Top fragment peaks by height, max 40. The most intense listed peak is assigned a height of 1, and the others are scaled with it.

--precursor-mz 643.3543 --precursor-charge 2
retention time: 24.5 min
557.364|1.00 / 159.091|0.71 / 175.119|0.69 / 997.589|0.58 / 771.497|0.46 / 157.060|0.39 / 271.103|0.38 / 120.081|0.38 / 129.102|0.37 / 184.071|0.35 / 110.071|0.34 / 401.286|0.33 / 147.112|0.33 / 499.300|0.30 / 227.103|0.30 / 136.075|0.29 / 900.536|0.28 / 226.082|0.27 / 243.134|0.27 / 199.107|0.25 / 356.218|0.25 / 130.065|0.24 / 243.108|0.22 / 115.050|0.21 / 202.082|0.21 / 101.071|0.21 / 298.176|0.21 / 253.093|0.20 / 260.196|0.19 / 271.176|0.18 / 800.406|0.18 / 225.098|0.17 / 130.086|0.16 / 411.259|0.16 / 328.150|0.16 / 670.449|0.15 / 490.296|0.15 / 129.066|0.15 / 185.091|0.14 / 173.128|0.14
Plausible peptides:
  GGSSPETLPSLLK (prob. 0.99)
Mods: none | Chemical formula: C56H96N14O20 | Monoisotopic mass: 1284.6925 Da | Precursor mass error: +1.2 ppm | Matched intensity: 47% | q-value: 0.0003 | Organism: Homo sapiens | Observed mass: 1284.694 Da
Marked peaks: 115.050 is b2 | 129.102 is y1-H2O | 130.086 is y1-NH3 | 147.112 is y1 | 184.071 is b3-H2O | 202.082 is b3 | 260.196 is y2 | 271.103 is b4-H2O | 298.176 is internal LPS | 328.150 is internal PET | 411.259 is internal LPSL | 490.296 is y9-H2O 2+ | 499.300 is y9 2+ | 557.364 is y5 | 670.449 is y6 | 771.497 is y7 | 900.536 is y8 | 997.589 is y9

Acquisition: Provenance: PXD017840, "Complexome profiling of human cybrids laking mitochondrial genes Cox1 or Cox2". The sample was prepared from Homo sapiens. For digestion, trypsin was used. Precursors were fragmented using HCD; instrument: Q Exactive.